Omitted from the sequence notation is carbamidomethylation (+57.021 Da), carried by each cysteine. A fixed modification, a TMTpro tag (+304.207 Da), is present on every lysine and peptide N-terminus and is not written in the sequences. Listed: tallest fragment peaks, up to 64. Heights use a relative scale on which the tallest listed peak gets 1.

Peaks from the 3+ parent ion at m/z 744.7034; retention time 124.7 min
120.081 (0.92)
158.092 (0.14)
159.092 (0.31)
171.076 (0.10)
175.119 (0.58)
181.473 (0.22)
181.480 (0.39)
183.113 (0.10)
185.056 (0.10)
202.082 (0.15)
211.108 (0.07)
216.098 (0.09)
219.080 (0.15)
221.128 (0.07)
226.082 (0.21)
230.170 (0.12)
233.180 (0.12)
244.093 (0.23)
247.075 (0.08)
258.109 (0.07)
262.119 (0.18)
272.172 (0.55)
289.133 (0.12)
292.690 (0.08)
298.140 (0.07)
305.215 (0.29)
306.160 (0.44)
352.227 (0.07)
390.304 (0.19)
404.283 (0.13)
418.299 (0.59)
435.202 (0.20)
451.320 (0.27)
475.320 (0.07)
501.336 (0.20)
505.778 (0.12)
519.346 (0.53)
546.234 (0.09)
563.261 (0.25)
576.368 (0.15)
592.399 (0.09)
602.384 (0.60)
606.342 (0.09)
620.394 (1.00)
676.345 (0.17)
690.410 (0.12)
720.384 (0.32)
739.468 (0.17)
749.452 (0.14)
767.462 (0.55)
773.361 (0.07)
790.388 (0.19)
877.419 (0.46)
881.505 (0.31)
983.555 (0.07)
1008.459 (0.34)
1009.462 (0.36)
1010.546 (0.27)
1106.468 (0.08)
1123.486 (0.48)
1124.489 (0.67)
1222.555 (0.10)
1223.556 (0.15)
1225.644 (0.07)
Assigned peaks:
mz,ion
175.12,y1 +R
306.16,y2 +M
435.20,y3 +E
563.26,y4 +Q
676.35,y5 +I
790.39,y6 +N
877.42,y7 +S
1008.46,y8 +M
1123.49,y9 +D
1222.56,y10 +V
418.30,b1 +L
519.35,b2 +T
620.39,b3 +T
767.46,b4 +F
881.51,b5 +N
1010.55,b6 +E
158.09,y1-17
289.13,y2-17
546.23,y4-17
773.36,y6-17
1106.47,y9-17
501.34,b2-18
602.38,b3-18
749.45,b4-18
390.30,a1
592.40,a3
739.47,a4
202.08,int. SN
216.10,int. NE-28
219.08,int. MS
226.08,int. NE-18
244.09,int. NE
247.08,int. DM
258.11,int. QE
262.12,int. FN
120.08,Imm-F
305.22,whole tag
1009.46,y8+i
1124.49,y9+i
1223.56,y10+i
Assignment: LTTFNEVDMSNIQEMR (prob. 99%)
Modified residues: only the fixed ones
Theoretical neutral mass: 2231.0887 Da
Intensity explained: 76%
Bond coverage: 15 of 15
From protein: Dihydrolipoyllysine-residue succinyltransferase component of 2-oxoglutarate dehydrogenase complex, mitochondrial (Dlst, Q9D2G2)
Position in protein: 249-264
Species: Mus musculus
Measured neutral mass: 2231.088 Da
Termini: one end was not made by the enzyme
Order not fixed by the main ion series: none

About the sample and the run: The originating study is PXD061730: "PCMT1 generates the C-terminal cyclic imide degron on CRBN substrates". Species listed for the study: Homo sapiens and Mus musculus. Sample details: run type: fraction series; material: hippocampus; tmt channels: wild type and Crbn knockout mice (4 each); fraction: 7. The protease used was trypsin. Instrument: Orbitrap Eclipse, HCD.